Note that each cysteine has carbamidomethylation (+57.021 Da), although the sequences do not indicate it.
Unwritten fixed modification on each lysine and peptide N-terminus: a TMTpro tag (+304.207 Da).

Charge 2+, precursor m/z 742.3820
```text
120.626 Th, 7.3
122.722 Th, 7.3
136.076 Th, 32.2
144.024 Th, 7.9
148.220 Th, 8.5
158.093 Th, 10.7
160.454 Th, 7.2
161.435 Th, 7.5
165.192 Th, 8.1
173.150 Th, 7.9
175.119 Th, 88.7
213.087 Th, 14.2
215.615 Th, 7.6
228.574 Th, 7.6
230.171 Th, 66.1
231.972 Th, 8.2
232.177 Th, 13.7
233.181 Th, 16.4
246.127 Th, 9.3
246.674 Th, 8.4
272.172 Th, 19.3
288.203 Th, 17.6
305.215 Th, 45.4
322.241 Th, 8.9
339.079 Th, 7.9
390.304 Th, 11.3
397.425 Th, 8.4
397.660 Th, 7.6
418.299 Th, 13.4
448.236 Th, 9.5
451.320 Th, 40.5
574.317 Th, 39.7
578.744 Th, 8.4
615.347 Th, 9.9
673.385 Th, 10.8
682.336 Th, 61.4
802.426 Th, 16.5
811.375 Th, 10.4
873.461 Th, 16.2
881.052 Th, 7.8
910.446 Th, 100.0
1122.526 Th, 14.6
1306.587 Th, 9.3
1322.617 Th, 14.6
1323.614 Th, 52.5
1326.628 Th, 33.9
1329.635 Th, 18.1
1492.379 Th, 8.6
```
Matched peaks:
175.119 → y1
288.203 → y2
448.236 → y3
682.336 → y5
811.375 → y6
910.446 → y7
1122.526 → y9
574.317 → b3
673.385 → b4
802.426 → b5
873.461 → b6
158.093 → y1-NH3
213.087 → int PD
136.076 → Imm-Y
305.215 → whole tag
Best match: GPDVEAYCLR, probability 99%
Formula: C58[13C]7H103N15[15N]2O20S
Calculated mass: 1482.7462 Da
Mass error: +2.2 ppm
Intensity explained: 50%
Bonds covered: 8 of 9
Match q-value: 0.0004
Species: Rattus norvegicus

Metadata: Derived from Rattus norvegicus. Experimental condition: material: whole brain. Digestion: trypsin. MS/MS on Orbitrap Fusion, fragmentation by HCD.